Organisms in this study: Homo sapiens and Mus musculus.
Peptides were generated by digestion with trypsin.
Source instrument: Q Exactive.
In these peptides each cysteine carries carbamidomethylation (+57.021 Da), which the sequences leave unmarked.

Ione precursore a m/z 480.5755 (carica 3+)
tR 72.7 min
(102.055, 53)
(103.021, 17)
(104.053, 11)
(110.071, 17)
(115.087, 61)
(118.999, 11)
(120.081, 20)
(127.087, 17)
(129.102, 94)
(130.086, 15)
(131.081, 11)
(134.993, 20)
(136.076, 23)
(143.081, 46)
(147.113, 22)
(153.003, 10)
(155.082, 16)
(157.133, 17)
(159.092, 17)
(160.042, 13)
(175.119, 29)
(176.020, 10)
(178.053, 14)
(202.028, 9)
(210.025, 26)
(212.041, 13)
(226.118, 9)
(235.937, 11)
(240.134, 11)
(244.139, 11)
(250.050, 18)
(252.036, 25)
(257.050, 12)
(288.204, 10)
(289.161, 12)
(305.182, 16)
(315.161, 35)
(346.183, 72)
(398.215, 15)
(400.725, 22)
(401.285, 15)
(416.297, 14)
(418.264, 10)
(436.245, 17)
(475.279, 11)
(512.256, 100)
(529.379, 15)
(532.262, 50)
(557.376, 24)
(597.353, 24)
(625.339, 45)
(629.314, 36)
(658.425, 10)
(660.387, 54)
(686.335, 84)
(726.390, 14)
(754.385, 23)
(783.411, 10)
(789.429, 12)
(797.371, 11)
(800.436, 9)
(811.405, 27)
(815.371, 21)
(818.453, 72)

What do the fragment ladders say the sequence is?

The precursor, m/z 480.5755 with charge state 3+, has neutral mass 1438.705 Da.

The y series goes from the C-terminus, and its starting value is water plus a proton (19.018):
y1 175.119: +156.101 = R
y 289.161: +114.042 = tentatively N, or G + G
y 346.183: +57.022 = G
y 532.262: +186.079 = W
y 629.314: +97.052 = P
y 686.335: +57.021 = G
y 815.371: +129.036 = E
Gap between the last y ion and the whole peptide (MH+): 624.34 = a stretch that the mass alone does not identify

Series: b; read from: N-terminus; start: a proton (1.007):
b2 244.139: +243.132 = possibly D + K, or R + S
b4 398.215: +154.076 = possibly G + P
b5 512.256: +114.041 = N
b6 625.339: +113.083 = L/I
b7 754.385: +129.046 = E
b8 811.405: +57.020 = G

Putting the steps together: {243.132}{154.076}NLEGPWG{114.042}R. This is not a full sequence. L stands for leucine or isoleucine, which have the same mass.

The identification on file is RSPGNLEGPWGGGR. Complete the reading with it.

The gap of 243.132 is RS, calculated 243.133.
The gap of 154.076 is PG, calculated 154.074.
The gap of 114.042 is GG, calculated 114.043.
The peptide's calculated mass is 1438.707 Da.

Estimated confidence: very strong, 99%
Fragment assignments: 102.055 -> imm. E, 159.092 -> imm. W, 175.119 -> y1, 244.139 -> b2, 289.161 -> y3, 315.161 -> y6(2+), 346.183 -> y4, 398.215 -> b4, 512.256 -> b5, 532.262 -> y5, 625.339 -> b6, 629.314 -> y6, 686.335 -> y7, 726.390 -> a7, 754.385 -> b7, 783.411 -> a8, 797.371 -> y8-H2O, 811.405 -> b8, 815.371 -> y8